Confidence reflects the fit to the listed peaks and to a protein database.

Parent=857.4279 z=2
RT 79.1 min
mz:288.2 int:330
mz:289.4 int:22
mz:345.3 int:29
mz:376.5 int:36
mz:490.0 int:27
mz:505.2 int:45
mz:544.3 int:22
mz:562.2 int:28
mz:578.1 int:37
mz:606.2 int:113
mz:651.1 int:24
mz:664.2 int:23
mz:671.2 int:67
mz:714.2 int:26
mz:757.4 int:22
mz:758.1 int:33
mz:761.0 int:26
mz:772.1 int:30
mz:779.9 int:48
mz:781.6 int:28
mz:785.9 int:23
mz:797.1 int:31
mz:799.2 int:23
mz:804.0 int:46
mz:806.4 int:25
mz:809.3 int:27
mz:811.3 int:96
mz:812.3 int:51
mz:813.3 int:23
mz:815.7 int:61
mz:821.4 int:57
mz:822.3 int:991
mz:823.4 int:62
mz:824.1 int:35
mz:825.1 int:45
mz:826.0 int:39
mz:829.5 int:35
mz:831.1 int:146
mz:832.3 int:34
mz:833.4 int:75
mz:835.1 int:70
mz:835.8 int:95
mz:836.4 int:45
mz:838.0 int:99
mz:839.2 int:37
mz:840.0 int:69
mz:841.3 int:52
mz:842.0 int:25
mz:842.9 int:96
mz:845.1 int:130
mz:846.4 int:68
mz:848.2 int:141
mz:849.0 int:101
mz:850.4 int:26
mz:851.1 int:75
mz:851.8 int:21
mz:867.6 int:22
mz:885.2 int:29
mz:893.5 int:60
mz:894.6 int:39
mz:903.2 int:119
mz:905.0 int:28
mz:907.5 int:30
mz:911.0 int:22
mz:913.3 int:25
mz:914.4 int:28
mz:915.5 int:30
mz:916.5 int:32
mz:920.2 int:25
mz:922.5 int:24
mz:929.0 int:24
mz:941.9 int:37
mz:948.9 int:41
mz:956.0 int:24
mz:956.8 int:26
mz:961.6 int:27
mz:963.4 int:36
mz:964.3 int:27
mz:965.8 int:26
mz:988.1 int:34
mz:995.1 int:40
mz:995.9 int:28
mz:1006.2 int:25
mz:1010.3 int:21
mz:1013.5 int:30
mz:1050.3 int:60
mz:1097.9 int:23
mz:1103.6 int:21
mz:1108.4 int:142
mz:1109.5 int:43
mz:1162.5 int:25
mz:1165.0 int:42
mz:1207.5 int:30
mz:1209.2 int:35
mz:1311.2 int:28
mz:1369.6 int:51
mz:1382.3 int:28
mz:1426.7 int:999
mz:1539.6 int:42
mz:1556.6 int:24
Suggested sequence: (tmt)-DC(cam)TPTVFNFDIR (almost certain, 99%)
Precursor mass error: +1.0 ppm | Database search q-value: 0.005 | From protein: Fibroblast growth factor receptor substrate 2 (Frs2, Q8C180) | Taxon: Mus musculus | Precursor neutral mass: 1712.841 Da
Peak labels:
288.2	y2
345.3	b1
505.2	b2
606.2	b3
664.2	y5
811.3	y6
812.3	y6 13C
848.2	precursor-H2O++
903.2	b6
1050.3	b7
1108.4	y9
1109.5	y9 13C
1369.6	y11
1426.7	b10
1539.6	b11

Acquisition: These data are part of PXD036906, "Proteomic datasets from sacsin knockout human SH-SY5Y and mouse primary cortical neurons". Sample species: Mus musculus. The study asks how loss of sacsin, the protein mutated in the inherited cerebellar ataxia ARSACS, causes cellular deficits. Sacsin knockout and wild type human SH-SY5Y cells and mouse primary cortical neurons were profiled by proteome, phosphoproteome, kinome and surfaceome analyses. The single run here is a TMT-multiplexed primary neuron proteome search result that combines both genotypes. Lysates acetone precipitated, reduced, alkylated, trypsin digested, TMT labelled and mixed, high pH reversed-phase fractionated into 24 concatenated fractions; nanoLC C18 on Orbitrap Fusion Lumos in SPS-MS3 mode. Peptides were generated by digestion with trypsin. Fragmentation: CID. MS2 resolution: low (0.5 m/z tolerance).